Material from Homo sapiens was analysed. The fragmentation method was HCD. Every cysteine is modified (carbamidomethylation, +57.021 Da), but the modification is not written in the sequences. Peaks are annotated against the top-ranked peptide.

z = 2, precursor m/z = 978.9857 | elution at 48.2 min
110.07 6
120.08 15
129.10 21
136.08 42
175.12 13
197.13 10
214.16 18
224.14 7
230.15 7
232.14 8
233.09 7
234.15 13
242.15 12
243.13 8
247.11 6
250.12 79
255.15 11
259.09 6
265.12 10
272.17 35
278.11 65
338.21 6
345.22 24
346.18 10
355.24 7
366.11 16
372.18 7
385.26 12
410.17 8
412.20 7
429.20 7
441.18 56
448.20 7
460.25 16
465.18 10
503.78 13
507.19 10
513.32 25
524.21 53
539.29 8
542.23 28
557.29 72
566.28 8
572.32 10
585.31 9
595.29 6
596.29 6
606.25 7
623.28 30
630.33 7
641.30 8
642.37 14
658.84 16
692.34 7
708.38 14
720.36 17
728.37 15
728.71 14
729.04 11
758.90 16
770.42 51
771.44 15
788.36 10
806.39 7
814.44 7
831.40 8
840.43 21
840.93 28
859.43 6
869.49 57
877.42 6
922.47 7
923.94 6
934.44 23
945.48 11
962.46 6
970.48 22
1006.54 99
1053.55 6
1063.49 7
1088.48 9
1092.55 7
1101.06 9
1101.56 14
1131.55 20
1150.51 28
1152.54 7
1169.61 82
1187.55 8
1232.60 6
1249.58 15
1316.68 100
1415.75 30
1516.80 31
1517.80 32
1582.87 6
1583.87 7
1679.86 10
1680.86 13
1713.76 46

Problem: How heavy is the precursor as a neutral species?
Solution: First m/z − 1.00728, then × 2: 1955.957 Da.

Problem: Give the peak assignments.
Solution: {"110.07": "imm H", "120.08": "imm F", "136.08": "imm Y", "175.12": "y1", "214.16": "internal QL-CO", "242.15": "internal QL", "247.11": "internal YT-H2O", "250.12": "a2", "255.15": "y2-NH3", "265.12": "internal YT", "272.17": "y2", "278.11": "b2", "385.26": "y3", "441.18": "b3", "448.20": "internal FYH", "503.78": "y8 2+", "513.32": "y4", "524.21": "b4-H2O", "542.23": "b4", "585.31": "y9 2+", "623.28": "b5-H2O", "641.30": "b5", "658.84": "y10 2+", "708.38": "y11 2+", "758.90": "y12 2+", "770.42": "y6", "788.36": "b6", "840.43": "y13 2+", "840.93": "y13 2+ isotope", "869.49": "y7", "970.48": "precursor-NH3 2+", "1006.54": "y8", "1088.48": "b8", "1169.61": "y9", "1187.55": "b9", "1316.68": "y10", "1415.75": "y11", "1516.80": "y12", "1517.80": "y12 isotope", "1679.86": "y13", "1680.86": "y13 isotope"}

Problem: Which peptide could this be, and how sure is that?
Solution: NYYTVFYHVQEQLPR - 99%

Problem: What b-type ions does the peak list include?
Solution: b2, b3, b4, b5, b6, b8 and b9.

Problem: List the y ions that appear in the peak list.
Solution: y1, y2, y3, y4, y6, y7, y8, y9, y10, y11, y12 and y13.